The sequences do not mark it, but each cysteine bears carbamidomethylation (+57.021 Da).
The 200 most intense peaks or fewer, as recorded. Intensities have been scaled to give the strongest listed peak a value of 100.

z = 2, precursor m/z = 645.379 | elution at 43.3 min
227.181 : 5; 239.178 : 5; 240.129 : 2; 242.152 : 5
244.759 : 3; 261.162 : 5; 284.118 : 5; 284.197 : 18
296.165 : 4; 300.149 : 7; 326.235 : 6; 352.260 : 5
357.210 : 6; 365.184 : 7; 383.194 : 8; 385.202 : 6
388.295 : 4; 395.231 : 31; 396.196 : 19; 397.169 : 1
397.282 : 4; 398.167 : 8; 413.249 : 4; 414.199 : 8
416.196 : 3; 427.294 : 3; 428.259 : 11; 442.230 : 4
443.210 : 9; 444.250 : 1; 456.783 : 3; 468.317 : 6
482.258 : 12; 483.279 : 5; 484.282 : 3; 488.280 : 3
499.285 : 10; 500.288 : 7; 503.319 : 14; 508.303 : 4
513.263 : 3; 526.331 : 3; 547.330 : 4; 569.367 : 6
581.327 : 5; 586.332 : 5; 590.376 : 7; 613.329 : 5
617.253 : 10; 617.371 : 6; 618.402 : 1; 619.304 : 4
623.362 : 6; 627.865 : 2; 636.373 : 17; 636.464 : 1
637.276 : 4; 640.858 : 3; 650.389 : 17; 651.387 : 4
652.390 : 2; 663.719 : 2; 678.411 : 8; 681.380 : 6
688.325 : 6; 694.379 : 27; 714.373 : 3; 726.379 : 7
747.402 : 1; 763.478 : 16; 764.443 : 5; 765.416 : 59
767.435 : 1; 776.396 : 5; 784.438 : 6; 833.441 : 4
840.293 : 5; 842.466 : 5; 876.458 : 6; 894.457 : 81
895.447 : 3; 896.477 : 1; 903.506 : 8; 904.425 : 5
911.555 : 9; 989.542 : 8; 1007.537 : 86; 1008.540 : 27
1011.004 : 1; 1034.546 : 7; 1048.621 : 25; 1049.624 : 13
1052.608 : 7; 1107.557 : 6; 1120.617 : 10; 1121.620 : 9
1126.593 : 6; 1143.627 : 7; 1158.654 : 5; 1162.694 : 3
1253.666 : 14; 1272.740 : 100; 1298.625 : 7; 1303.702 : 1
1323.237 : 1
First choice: QLGDILFDKLK
Confidence: highly likely, 90%
Modifications: none
Monoisotopic mass: 1288.7391 Da
Matched intensity: 15%
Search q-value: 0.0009
Organism: Flavobacterium johnsoniae
Precursor neutral mass: 1288.743 Da
Stretches of unproven order: Q1-L2, G3-D4, K9-L10
Fragment matches: 242.152 b_2, 388.295 y_3, 396.196 b_4-H2O, 397.169 b_4-NH3, 414.199 b_4, 503.319 y_4, 636.373 precursor-H2O^2, 650.389 y_5, 651.387 y_5+i, 652.390 y_5+2i, 763.478 y_6, 1048.621 y_9, 1049.624 y_9+i, 1143.627 b_10
Likely co-fragmented peptide: VAILEAEGITFK (2+), giving 284.197 b_3, 395.231 y_3, 397.282 b_4, 694.379 y_6, 765.416 y_7, 894.457 y_8

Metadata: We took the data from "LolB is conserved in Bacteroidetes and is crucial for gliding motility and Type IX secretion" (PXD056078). Material from Flavobacterium johnsoniae was analysed. The digestion used trypsin. MS/MS acquired on timsTOF Pro.